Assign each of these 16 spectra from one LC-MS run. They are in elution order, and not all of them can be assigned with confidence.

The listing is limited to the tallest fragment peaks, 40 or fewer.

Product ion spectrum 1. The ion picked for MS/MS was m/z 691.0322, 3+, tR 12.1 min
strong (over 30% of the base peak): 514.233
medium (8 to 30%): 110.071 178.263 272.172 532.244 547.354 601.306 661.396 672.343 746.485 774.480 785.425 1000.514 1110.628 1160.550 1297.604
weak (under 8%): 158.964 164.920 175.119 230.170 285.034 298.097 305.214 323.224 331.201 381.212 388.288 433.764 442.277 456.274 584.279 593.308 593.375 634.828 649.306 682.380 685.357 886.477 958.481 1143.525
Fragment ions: {"H immonium": 110.071, "y1": 175.119, "internal-HC[Carbamidomethyl]": 298.097, "whole tag": 305.214, "b3^2+": 331.201, "b5^2+": 456.274, "b2": 547.354, "y6-17": 584.279, "b7^2+": 593.308, "y6": 601.306, "b8-18^2+": 634.828, "y12^2+": 649.306, "b3": 661.396, "y7": 672.343, "precursor-17^3+": 685.357, "a4": 746.485, "b4": 774.480, "y8": 785.425, "y9": 886.477, "y10": 1000.514, "y11-17": 1143.525, "y11": 1160.550, "y12": 1297.604}
What it could be:
#1 K[TMTpro]NNIHC[Carbamidomethyl]NTIAPNAGSR, 0.60
#2 [TMTpro]-KNNIHC[Carbamidomethyl]NTIAPNAGSR, 0.40
Too few site-determining ions to place the modification firmly.
Protein match: Peroxisomal multifunctional enzyme type 2 (Hsd17b4, P51660); Neutral mass: 2070.075 Da

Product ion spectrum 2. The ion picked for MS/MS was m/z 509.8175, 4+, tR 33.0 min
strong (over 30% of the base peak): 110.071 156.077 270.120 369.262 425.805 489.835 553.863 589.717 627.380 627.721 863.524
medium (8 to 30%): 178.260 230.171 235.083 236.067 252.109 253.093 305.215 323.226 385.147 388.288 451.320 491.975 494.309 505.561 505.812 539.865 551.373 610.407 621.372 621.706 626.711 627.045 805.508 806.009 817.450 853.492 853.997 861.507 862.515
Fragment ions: {"H immonium": 110.071, "y1": 156.077, "y2-18": 252.109, "y2-17": 253.093, "y2": 270.120, "whole tag": 305.215, "b1^2+": 369.262, "y3": 385.147, "b2^2+": 425.805, "b3^2+": 489.835, "precursor-17^4+": 505.561, "precursor-17^4+ isotope": 505.812, "b6^3+": 551.373, "b4^2+": 553.863, "b7^3+": 589.717, "b5^2+": 610.407, "y4": 817.450}
What it could be:
#1 [TMTpro]-K[TMTpro]IQQLK[TMTpro]N[Deamidated]NH, 0.98
Bonds covered: 8 of 8; Protein match: ATPase inhibitor, mitochondrial (Atp5if1, O35143); Neutral mass: 2035.241 Da; Stretches of unproven order: none

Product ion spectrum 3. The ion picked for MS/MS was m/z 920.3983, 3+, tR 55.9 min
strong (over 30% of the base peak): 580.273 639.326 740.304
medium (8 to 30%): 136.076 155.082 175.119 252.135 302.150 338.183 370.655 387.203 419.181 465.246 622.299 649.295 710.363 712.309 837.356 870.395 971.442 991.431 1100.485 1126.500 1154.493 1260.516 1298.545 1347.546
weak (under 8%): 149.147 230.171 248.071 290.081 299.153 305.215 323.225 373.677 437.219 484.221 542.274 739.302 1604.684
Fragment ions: {"Y immonium": 136.076, "internal-PG": 155.082, "y1": 175.119, "internal-SC[Carbamidomethyl]": 248.071, "internal-PPG": 252.135, "internal-C[Carbamidomethyl]E": 290.081, "internal-PGF": 302.150, "whole tag": 305.215, "y2": 338.183, "b1": 465.246, "y4": 542.274, "b2": 580.273, "y5-17": 622.299, "y5": 639.326, "y6": 710.363, "a3": 712.309, "b3": 740.304, "b4": 837.356, "y7": 870.395, "y8": 971.442, "b6": 991.431, "y9": 1100.485, "a7": 1126.500, "b7": 1154.493, "y10": 1260.516, "b9": 1298.545, "y11": 1347.546, "y14": 1604.684}
What it could be:
#1 [TMTpro]-C[Carbamidomethyl]DC[Carbamidomethyl]PPGYSGLSC[Carbamidomethyl]ETC[Carbamidomethyl]APGFYR with an M+1 precursor, 0.99
Bonds covered: 17 of 20; Protein match: Laminin subunit alpha-2 (Lama2, Q60675); Neutral mass: 2758.173 Da (M+1 peak); Stretches of unproven order: P5-G6, S8-G9, G18-F19

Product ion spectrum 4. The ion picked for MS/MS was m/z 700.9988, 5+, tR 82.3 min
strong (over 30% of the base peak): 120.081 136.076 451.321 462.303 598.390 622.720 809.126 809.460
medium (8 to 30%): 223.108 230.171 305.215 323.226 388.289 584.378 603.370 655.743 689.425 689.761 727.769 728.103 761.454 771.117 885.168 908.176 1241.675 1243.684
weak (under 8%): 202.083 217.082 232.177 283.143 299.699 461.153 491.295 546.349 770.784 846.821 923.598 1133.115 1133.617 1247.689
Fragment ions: {"F immonium": 120.081, "Y immonium": 136.076, "internal-NS": 202.083, "internal-TD": 217.082, "internal-PAN": 283.143, "y2^2+": 299.699, "whole tag": 305.215, "y1": 451.321, "internal-TDED": 461.153, "b2^2+": 462.303, "b1": 491.295, "b4^2+": 546.349, "b7^3+": 584.378, "y2": 598.390, "b5^2+": 603.370, "b8^3+": 622.720, "b9^3+": 655.743, "b10^3+": 689.425, "b10^3+ isotope": 689.761, "b11^3+": 727.769, "b11^3+ isotope": 728.103, "y3": 761.454, "b12^3+": 770.784, "b12^3+ isotope": 771.117, "b13^3+": 809.126, "b13^3+ isotope": 809.460, "b14^3+": 846.821, "b2": 923.598}
What it could be:
#1 [TMTpro]-WK[TMTpro]PANLK[TMTpro]DVTDEDLNSYFK[TMTpro] with an M+1 precursor, 0.95
Bonds covered: 15 of 18; Protein match: 3-hydroxyisobutyryl-CoA hydrolase, mitochondrial (Hibch, Q8QZS1); Neutral mass: 3499.958 Da (M+1 peak); Stretches of unproven order: P3-A4, L6-K7, N15-S16

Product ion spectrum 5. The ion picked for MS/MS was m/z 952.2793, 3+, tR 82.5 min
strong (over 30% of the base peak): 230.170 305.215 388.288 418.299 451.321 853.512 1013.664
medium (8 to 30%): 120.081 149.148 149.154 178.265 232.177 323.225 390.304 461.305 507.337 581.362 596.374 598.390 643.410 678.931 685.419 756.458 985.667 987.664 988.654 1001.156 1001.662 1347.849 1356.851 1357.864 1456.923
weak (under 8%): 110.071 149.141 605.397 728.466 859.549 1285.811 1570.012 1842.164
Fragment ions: {"F immonium": 120.081, "whole tag": 305.215, "a1": 390.304, "b1": 418.299, "y1": 451.321, "b3^2+": 507.337, "b2": 581.362, "internal-YK[TMTpro]": 596.374, "y2": 598.390, "b5^2+": 605.397, "y6^2+": 643.410, "b6^2+": 678.931, "y3": 685.419, "b7^2+": 728.466, "y4": 756.458, "y5": 853.512, "a3": 985.667, "internal-PVFVLK[TMTpro]": 988.654, "b9^2+": 1001.156, "b9^2+ isotope": 1001.662, "b3": 1013.664, "y6": 1285.811, "b6": 1356.851, "b6 isotope": 1357.864}
What it could be:
#1 [TMTpro]-LYK[TMTpro]PVFVLK[TMTpro]PASFK[TMTpro] with an M+1 precursor, 0.99
Bonds covered: 12 of 13; Protein match: Titin (Ttn, A2ASS6); Neutral mass: 2853.816 Da (M+1 peak); Stretches of unproven order: P4-V5

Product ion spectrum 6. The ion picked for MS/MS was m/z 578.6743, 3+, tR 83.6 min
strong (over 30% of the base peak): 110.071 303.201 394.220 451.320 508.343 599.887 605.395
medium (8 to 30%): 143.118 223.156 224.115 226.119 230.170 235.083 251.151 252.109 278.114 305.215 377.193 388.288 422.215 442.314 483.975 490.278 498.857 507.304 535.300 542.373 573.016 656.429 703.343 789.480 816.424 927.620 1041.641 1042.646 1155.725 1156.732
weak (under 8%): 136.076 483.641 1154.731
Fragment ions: {"Y immonium": 136.076, "y3^2+": 303.201, "whole tag": 305.215, "y1": 451.320, "y2": 508.343, "y3": 605.395, "internal-PQSIYN": 703.343}
What it could be:
#1 LSPQSIYNLLPGK[TMTpro], 0.40
#2 other, 0.60
Neutral mass: 1733.001 Da

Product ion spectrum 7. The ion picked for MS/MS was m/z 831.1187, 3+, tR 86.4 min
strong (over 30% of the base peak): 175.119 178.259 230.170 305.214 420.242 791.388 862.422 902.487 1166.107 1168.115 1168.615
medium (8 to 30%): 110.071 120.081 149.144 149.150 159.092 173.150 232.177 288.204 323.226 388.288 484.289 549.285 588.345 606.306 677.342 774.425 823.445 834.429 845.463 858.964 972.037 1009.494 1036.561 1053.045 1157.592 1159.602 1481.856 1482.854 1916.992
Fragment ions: {"F immonium": 120.081, "W immonium": 159.092, "y1": 175.119, "y2": 288.204, "whole tag": 305.214, "b1": 420.242, "y4-17": 484.289, "b2": 549.285, "y5": 588.345, "b3": 606.306, "b4": 677.342, "y6": 774.425, "b5": 791.388, "b10^2+": 823.445, "a6": 834.429, "y7": 845.463, "b11^2+": 858.964, "b6": 862.422, "y8": 902.487, "b7": 1009.494, "y10": 1481.856, "y10 isotope": 1482.854}
What it could be:
#1 [TMTpro]-DEGANAFFK[TMTpro]GAWSNVLR with an M+1 precursor, 0.99
Bonds covered: 13 of 16; Protein match: ADP/ATP translocase 1 (Slc25a4, P48962); Neutral mass: 2490.334 Da (M+1 peak); Stretches of unproven order: F8-K9, S13-V15

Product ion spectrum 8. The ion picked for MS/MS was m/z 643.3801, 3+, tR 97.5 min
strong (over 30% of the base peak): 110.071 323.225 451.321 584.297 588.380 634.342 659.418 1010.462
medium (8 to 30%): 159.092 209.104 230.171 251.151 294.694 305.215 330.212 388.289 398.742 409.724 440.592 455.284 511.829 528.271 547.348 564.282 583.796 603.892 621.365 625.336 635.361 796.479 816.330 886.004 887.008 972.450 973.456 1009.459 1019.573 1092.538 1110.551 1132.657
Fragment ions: {"H immonium": 110.071, "y2^2+": 294.694, "whole tag": 305.215, "y3^2+": 330.212, "y4^2+": 398.742, "y1": 451.321, "y5^2+": 455.284, "y2": 588.380, "b10^2+": 635.361, "y3": 659.418, "y4": 796.479, "b8": 1019.573, "b9": 1132.657}
What it could be:
#1 [TMTpro]-GALSALSDLHAHK[TMTpro], 0.80
#2 other, 0.20
Neutral mass: 1927.118 Da

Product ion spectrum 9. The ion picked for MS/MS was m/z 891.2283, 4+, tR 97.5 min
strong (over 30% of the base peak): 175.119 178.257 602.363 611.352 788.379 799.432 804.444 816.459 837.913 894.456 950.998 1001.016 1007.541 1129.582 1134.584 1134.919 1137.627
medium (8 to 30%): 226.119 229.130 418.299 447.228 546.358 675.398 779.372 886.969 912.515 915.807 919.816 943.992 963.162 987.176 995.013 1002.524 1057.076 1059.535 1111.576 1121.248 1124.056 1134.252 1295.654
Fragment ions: {"y1": 175.119, "y2-17": 229.130, "b1": 418.299, "b2": 546.358, "y6": 602.363, "b3": 675.398, "y8-17": 799.432, "b4": 804.444, "y8": 816.459, "b12^2+": 886.969, "b21^3+": 915.807, "y25^3+": 919.816, "b13^2+": 943.992, "b23^3+": 987.176, "y19^2+": 995.013, "b14^2+": 1001.016, "y10": 1002.524, "y20^2+": 1059.535, "y21^2+": 1124.056, "b28^3+": 1129.582}
What it could be:
#1 [TMTpro]-LQEEIQLREEAENNLAAFRADVDAATLAR with an M+1 precursor, 0.99
Bonds covered: 14 of 28; Protein match: Desmin (Des, P31001); Neutral mass: 3560.884 Da (M+1 peak); Stretches of unproven order: I5-R8, A11-E12, L15-R19, A20-D21, V22-D23, A24-A28

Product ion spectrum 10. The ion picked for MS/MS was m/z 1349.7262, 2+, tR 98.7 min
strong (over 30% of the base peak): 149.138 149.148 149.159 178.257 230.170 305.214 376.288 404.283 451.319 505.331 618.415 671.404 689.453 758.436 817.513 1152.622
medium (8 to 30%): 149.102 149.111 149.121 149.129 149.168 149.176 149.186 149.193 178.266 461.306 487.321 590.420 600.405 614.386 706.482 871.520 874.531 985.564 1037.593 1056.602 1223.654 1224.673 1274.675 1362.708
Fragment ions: {"whole tag": 305.214, "a1": 376.288, "b1": 404.283, "y1": 451.319, "b2-18": 487.321, "b2": 505.331, "a3": 590.420, "b3-18": 600.405, "y2": 614.386, "b3": 618.415, "y3": 671.404, "b4": 689.453, "y4": 758.436, "b5": 817.513, "y5": 871.520, "b6": 874.531, "y6": 985.564, "b7": 1037.593, "y7": 1056.602, "b8": 1152.622, "b9": 1223.654, "y9": 1274.675}
What it could be:
#1 [TMTpro]-VTIAQGYDALSSMANISGYK[TMTpro] with an M+1 precursor, 0.99
Bonds covered: 17 of 19; Protein match: NAD(P) transhydrogenase, mitochondrial (Nnt, Q61941); Neutral mass: 2697.438 Da (M+1 peak); Stretches of unproven order: L10-S11, S12-M13

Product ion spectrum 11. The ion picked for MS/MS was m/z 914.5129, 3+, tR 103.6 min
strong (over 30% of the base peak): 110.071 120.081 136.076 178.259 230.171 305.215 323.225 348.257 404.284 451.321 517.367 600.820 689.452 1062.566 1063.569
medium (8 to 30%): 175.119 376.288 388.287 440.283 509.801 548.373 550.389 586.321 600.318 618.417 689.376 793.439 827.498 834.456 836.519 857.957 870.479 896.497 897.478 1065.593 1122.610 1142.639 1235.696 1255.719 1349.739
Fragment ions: {"H immonium": 110.071, "F immonium": 120.081, "whole tag": 305.215, "a1": 376.288, "b1": 404.284, "b2": 517.367, "b3": 618.417, "b4": 689.452, "y5": 827.498, "b5": 836.519, "b13^2+": 857.957, "y17^2+": 1062.566, "b7": 1065.593, "b8": 1122.610, "y8": 1142.639, "b9": 1235.696, "y9": 1255.719, "b10": 1349.739}
What it could be:
#1 [TMTpro]-VITAFNDGLNHLDSLK[TMTpro]GTFA, 0.99
Bonds covered: 13 of 19; Neutral mass: 2740.517 Da; Stretches of unproven order: N6-D7, S14-L15, K16-A20

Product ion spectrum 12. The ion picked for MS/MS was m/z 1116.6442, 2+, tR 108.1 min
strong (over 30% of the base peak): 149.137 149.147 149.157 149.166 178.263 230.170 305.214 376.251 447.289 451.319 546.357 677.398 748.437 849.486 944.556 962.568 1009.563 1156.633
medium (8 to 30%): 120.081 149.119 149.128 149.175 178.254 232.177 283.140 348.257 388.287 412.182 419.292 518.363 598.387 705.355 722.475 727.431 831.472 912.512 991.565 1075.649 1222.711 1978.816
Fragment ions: {"F immonium": 120.081, "internal-PGQ": 283.140, "whole tag": 305.214, "a1": 348.257, "b1": 376.251, "internal-PGQE": 412.182, "a2": 419.292, "b2": 447.289, "y1": 451.319, "a3": 518.363, "b3": 546.357, "y2": 598.387, "b4": 677.398, "y3": 727.431, "b5": 748.437, "b6-18": 831.472, "b6": 849.486, "y5": 912.512, "b7-18": 944.556, "b7": 962.568, "y6": 1009.563, "b8": 1075.649, "y7": 1156.633, "b9": 1222.711}
What it could be:
#1 [TMTpro]-AAVMATLLFPGQEFK[TMTpro] with an M+1 precursor, 0.99
Bonds covered: 13 of 14; Protein match: Methylthioribulose-1-phosphate dehydratase (Apip, Q9WVQ5); Neutral mass: 2231.274 Da (M+1 peak); Stretches of unproven order: G11-Q12

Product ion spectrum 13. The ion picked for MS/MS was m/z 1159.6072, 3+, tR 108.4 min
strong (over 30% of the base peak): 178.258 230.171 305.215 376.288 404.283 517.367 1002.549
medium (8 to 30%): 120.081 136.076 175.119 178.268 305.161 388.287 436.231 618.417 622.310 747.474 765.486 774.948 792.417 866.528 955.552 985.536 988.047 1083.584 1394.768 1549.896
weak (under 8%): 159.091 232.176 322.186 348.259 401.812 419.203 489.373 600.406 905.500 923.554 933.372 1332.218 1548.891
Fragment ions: {"F immonium": 120.081, "Y immonium": 136.076, "W immonium": 159.091, "y1": 175.119, "y2-17": 305.161, "whole tag": 305.215, "y2": 322.186, "a1": 376.288, "b1": 404.283, "y3-17": 419.203, "y3": 436.231, "a2": 489.373, "b2": 517.367, "b3-18": 600.406, "b3": 618.417, "y4": 622.310, "b4-18": 747.474, "b4": 765.486, "y10^2+": 774.948, "y6": 792.417, "b5": 866.528, "y7": 905.500, "b6": 923.554, "y8": 1002.549, "b7": 1083.584, "y10": 1548.891, "y10 isotope": 1549.896}
What it could be:
#1 [TMTpro]-VITFTGC[Carbamidomethyl]MGETYFDNK[TMTpro]PIGLWNFR with an M+2 precursor, 0.99
Bonds covered: 15 of 23; Protein match: Laminin subunit alpha-2 (Lama2, Q60675); Neutral mass: 3475.800 Da (M+2 peak); Stretches of unproven order: M8-D14, N15-K16, G19-L20

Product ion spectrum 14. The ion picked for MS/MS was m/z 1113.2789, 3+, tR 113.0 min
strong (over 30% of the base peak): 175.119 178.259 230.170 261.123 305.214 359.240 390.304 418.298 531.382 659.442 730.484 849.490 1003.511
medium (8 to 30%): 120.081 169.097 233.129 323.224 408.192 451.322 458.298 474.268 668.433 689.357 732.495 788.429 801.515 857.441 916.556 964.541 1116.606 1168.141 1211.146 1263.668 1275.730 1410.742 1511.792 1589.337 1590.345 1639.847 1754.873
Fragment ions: {"F immonium": 120.081, "y1": 175.119, "whole tag": 305.214, "y3": 359.240, "a1": 390.304, "b1": 418.298, "y4": 474.268, "b2": 531.382, "b3": 659.442, "y6": 689.357, "b4": 730.484, "y7": 788.429, "b5": 801.515, "b10^2+": 849.490, "y9": 1003.511, "y10": 1116.606, "y11": 1263.668, "y12": 1410.742, "y13": 1511.792, "y14": 1639.847, "y15": 1754.873}
What it could be:
#1 [TMTpro]-LLQAADSFK[TMTpro]DQTFFLSQVSQDALR with an M+1 precursor, 0.99
Bonds covered: 17 of 23; Protein match: Mitochondrial tRNA-specific 2-thiouridylase 1 (Trmu, Q9DAT5); Neutral mass: 3336.815 Da (M+1 peak); Stretches of unproven order: D6-K9, S16-Q17, S19-Q20, A22-L23

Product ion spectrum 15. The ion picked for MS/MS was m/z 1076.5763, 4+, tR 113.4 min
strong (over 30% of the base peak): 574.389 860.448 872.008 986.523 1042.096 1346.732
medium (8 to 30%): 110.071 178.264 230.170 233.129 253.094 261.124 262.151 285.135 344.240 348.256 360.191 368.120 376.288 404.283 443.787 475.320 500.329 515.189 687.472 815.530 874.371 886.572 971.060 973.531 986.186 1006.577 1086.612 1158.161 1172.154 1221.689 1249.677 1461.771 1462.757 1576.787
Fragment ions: {"H immonium": 110.071, "internal-PY-28": 233.129, "internal-HD": 253.094, "internal-PY": 261.124, "y2": 262.151, "internal-FH": 285.135, "internal-PYV": 360.191, "internal-HDD": 368.120, "a1": 376.288, "b1": 404.283, "b2": 475.320, "internal-FHDD": 515.189, "b3": 574.389, "b4": 687.472, "b5": 815.530, "y8": 860.448, "b14^2+": 872.008, "b6": 886.572, "b16^2+": 971.060, "y9": 973.531, "b25^3+": 986.186, "b25^3+ isotope": 986.523, "b17^2+": 1006.577, "b18^2+": 1042.096, "y10": 1086.612, "b20^2+": 1172.154, "b21^2+": 1221.689, "y11": 1249.677, "y12": 1346.732, "y13": 1461.771, "y14": 1576.787}
What it could be:
#1 [TMTpro]-VAVLQALASTVNRDPTAAPYVFHDDPYLIPTSALESR with an M+1 precursor, 0.99
Bonds covered: 20 of 36; Protein match: Small ribosomal subunit protein mS39 (Ptcd3, Q14C51); Neutral mass: 4302.276 Da (M+1 peak); Stretches of unproven order: L7-D14, P15-T16, P19-Y20, F22-H23, P30-E35, S36-R37

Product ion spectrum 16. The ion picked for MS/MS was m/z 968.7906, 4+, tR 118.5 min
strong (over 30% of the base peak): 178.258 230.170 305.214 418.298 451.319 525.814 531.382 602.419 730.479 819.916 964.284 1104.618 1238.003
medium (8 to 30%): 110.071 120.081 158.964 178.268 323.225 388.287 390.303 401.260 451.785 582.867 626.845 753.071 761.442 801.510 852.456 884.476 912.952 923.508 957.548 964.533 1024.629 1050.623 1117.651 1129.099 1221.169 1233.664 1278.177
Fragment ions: {"whole tag": 305.214, "a1": 390.303, "b1": 418.298, "y1": 451.319, "y6^2+": 525.814, "b2": 531.382, "b3": 602.419, "y8^2+": 626.845, "b4": 730.479, "y15^3+": 753.071, "b5": 801.510, "y12^2+": 819.916, "y18^3+": 852.456, "y14^2+": 912.952, "precursor-17^4+": 964.284, "precursor-17^4+ isotope": 964.533, "y6": 1050.623, "b8": 1104.618, "y15^2+": 1129.099, "y17^2+": 1221.169, "y18^2+": 1278.177}
What it could be:
#1 [TMTpro]-ILAQATSDLVNAIK[TMTpro]ADAEGESDLENSRK[TMTpro] with an M+1 precursor, 0.85
#2 [TMTpro]-ILAQATSDLVN[Deamidated]AIK[TMTpro]ADAEGESDLENSRK[TMTpro], 0.15
A deamidated peptide is hard to tell from a heavier isotope of the unmodified one.
Bonds covered: 14 of 27; Protein match: Talin-1 (Tln1, P26039); Neutral mass: 3871.133 Da (M+1 peak); Stretches of unproven order: T6-D8, L9-V10, A12-I13, A15-D16, A17-E20, S21-D22, L23-R27

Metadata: Sample species: Mus musculus. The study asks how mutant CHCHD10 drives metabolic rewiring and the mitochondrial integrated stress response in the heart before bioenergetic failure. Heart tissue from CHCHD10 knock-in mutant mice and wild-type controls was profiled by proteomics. Experimental condition: material: heart. The enzyme used for digestion was trypsin. Note that the data were acquired on Orbitrap Fusion Lumos with HCD fragmentation.